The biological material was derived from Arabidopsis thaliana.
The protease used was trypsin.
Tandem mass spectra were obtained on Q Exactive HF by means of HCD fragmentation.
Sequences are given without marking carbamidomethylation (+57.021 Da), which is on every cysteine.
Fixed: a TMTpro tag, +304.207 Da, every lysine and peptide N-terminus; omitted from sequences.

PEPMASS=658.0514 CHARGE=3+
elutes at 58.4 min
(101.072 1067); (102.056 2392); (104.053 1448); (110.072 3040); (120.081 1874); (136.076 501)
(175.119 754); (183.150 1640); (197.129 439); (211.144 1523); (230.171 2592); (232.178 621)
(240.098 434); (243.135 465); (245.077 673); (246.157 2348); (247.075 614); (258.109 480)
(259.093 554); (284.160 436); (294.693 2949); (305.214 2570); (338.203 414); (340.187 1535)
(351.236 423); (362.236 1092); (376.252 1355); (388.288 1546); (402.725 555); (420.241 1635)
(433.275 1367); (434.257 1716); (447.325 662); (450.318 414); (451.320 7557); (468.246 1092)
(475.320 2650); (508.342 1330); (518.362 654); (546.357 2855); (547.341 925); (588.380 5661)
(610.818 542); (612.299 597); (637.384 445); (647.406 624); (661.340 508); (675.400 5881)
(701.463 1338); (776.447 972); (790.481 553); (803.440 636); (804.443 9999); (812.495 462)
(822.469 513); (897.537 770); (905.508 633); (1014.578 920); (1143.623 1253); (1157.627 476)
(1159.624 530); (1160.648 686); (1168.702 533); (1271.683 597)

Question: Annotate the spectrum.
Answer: y1 = 451.320 | y2 = 588.380 | y2^2+ = 294.693 | y3 = 701.463 | y3^2+ = 351.236 | y7 = 1168.702 | b1 = 376.252 | b2 = 433.275 | b3 = 546.357 | b4 = 675.400 | b5 = 804.443 | b7 = 1014.578 | b8 = 1143.623 | b9 = 1271.683 | y4-NH3 = 812.495 | a3 = 518.362 | a4 = 647.406 | a5 = 776.447 | internal PL-CO = 183.150 | internal PL = 211.144 | internal EQ-H2O = 240.098 | internal LE = 243.135 | internal EQ = 258.109 | internal EE = 259.093 | internal EPL = 340.187 | internal PLEQ = 468.246 | Q immonium = 101.072 | E immonium = 102.056 | H immonium = 110.072 | tag ion = 305.214

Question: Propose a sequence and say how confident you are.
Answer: AGLEEPLEQIHK - firm

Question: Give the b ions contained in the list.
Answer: b1, b2, b3, b4, b5, b7, b8 and b9.

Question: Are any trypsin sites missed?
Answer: Zero.

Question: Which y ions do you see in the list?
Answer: y1, y2, y3 and y7.

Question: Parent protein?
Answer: Small ribosomal subunit protein uS10z/uS10x (RPS20A, P49200), residues 13 to 24; the same sequence is also encoded elsewhere (other genes: 2).